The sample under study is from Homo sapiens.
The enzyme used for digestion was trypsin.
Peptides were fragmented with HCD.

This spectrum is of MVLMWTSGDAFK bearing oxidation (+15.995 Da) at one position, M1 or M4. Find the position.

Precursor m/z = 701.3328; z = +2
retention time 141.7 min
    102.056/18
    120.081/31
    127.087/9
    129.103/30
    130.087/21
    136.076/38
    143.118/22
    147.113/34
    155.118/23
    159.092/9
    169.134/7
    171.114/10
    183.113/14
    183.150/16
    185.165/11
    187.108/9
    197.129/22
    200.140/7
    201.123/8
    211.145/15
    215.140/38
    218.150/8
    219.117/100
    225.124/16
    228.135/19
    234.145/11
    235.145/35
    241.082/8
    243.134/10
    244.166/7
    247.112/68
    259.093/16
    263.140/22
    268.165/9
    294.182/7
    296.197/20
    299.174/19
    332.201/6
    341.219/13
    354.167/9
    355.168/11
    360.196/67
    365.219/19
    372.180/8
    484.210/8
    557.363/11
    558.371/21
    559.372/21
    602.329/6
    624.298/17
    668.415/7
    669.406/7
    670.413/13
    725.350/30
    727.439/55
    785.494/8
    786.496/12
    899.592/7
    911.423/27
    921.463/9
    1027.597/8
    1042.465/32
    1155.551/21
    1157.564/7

The modification lies on M1, hence M(+15.99)VLMWTSGDAFK. b2+ at 247.112, b3+ at 360.196 and y9+ at 1042.465 can be explained by M1 but not by M4.

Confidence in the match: 0.99
Ions assigned: a2+ (219.117) | b2+ (247.112) | b3+ (360.196) | y1+ (147.113) | y9+ (1042.465) | F immonium (120.081) | y7+ (725.350) | y1-H2O+ (129.103) | y8+ (911.423) | y1-NH3+ (130.087) | y10+ (1155.551) | b3-CH4SO+ (296.197) | y3+ (365.219) | y6+ (624.298) | b2-CH4SO+ (183.113) | W immonium (159.092) | y2+ (294.182) | a3+ (332.201)